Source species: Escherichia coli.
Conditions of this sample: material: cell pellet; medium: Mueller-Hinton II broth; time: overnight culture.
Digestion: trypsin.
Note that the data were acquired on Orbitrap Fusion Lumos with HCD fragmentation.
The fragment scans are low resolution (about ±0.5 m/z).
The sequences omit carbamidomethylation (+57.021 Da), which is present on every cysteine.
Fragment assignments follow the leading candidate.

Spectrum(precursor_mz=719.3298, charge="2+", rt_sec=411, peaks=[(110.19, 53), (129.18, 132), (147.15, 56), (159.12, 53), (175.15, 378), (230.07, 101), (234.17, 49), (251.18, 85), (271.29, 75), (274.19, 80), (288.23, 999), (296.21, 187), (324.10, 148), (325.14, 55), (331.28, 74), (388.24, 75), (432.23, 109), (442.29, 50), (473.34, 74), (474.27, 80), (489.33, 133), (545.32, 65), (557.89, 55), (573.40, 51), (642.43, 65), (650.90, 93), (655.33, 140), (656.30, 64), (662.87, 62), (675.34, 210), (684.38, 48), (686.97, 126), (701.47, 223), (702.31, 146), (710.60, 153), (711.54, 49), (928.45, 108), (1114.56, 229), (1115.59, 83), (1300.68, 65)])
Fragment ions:
  175.15 y1
  274.19 y2
  474.27 y4
  928.45 y8
  1114.56 y10
  557.89 y10^2
  1300.68 y11
  650.90 y11^2
  324.10 b2
  296.21 a2
  710.60 precursor-18^2
  159.12 Imm-W
  1115.59 y10 isotope
First choice: HWGETHSEAEVR
Posterior probability: 0.99
Runners-up: nothing close
Chemical formula: C61H88N20O21
Error: +1.2 ppm
Cleavages seen: 6 of 11
From protein: Membrane-bound lytic murein transglycosylase A (mltA, P0A936)
Location: 233-244
Precursor neutral mass: 1436.645 Da
Residues the ladder does not order: G3-E4, T5-E8, A9-E10